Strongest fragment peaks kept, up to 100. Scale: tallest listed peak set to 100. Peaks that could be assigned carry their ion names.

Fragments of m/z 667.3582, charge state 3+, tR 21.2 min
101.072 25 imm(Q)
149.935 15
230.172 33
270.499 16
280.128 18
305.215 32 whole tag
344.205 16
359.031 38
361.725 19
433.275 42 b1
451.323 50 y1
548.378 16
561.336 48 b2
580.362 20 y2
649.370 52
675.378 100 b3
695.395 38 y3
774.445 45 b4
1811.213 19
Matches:
1. (+304.21)-QQNVQSTSQDEK(+304.21) | 99%
Formula: C70[13C]14H140N20[15N]4O31
Intensity explained: 62%
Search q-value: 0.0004
Source protein: WASH complex subunit 4 (Washc4, Q3UMB9)
Species: Mus musculus
Residues whose order the peaks leave open: Q5-Q9

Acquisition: The sample comes from Mus musculus. Conditions of this sample: material: medial prefrontal cortex. Proteins were digested with trypsin. The instrument used was Orbitrap Fusion Lumos.